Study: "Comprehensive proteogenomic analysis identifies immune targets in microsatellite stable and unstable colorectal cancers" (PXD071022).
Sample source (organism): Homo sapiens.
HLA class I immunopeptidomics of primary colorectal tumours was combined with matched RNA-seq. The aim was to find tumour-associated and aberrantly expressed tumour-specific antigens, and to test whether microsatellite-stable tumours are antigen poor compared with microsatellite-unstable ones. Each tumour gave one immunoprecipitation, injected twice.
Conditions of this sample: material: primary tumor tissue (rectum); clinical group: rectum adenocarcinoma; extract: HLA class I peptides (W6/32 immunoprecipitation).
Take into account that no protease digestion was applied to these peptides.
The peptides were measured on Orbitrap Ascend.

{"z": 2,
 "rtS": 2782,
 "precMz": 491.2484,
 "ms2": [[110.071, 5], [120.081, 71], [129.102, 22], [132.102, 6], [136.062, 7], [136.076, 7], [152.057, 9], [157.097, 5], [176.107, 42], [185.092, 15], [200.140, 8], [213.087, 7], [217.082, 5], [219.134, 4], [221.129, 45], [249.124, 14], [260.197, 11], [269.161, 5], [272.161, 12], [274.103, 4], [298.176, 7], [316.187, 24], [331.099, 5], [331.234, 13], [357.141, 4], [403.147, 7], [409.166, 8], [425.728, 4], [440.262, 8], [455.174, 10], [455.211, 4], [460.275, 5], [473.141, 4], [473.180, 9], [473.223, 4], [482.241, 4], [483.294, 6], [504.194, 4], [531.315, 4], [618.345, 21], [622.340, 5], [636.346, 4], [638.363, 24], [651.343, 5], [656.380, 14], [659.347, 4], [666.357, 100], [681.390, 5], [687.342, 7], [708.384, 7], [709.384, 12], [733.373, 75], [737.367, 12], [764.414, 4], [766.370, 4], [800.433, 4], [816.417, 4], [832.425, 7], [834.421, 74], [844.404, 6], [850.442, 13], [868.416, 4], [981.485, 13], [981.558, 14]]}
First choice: FTDSAEAKL (prob. 0.99)
Mods: none; Elemental formula: C43H68N10O16; Calculated monoisotopic mass: 980.4815 Da; Precursor mass error: +0.8 ppm; Explained intensity: 42%; Bonds covered: 8 of 8; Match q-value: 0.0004; Source protein: N-acetylneuraminate lyase (NPL, Q9BXD5); Location: 292-300; Organism: Homo sapiens; Measured neutral mass: 980.482 Da; Residues whose order the peaks leave open: none
Fragment annotation: imm. F (120.081) | y1 (132.102) | a2 (221.129) | b2 (249.124) | y2 (260.197) | int DSA (274.103) | y3 (331.234) | int DSAE (403.147) | y4 (460.275) | precursor-H2O 2+ (482.241) | y5 (531.315) | y6 (618.345) | y7 (733.373) | y8-H2O (816.417) | y8 (834.421) | precursor (981.485)